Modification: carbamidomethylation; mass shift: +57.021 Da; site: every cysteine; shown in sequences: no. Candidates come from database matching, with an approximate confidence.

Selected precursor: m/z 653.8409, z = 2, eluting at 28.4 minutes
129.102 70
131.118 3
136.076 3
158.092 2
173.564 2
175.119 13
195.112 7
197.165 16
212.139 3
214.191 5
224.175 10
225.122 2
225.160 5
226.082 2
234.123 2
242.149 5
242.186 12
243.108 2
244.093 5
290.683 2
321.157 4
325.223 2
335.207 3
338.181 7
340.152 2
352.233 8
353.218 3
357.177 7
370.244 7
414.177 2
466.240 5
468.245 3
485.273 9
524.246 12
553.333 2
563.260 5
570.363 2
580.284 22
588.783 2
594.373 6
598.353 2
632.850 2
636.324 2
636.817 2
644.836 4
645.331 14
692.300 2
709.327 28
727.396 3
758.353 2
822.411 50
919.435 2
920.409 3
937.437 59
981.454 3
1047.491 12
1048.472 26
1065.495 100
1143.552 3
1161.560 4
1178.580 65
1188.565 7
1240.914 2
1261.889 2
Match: KLAGLSESSVCR
Assignment confidence: fairly confident, 90%
Theoretical neutral mass: 1305.6711 Da
Matched intensity: 55%
Bond coverage: 5 of 11
Stretches of unproven order: A3-G4, L5-S6, E7-C11
Interpreted peaks: y10 1065.495, y11 1178.580, y8 937.437, y10-17 1048.472, precursor-17^2+ 645.331, y1 175.119, y10-18 1047.491, y10-18^2+ 524.246, b2 242.186, b2-18 224.175, b4-18 352.233, b4 370.244, internal-LAG 242.149, a2 214.191, b2-17 225.160, y11-17 1161.560, precursor-18^2+ 644.836, b4-17 353.218, y8-17 920.409, y1-17 158.092, y8-18 919.435, b6-17 553.333, b6 570.363

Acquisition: Protein digestion was performed with trypsin. The mass spectrometer was Orbitrap Fusion.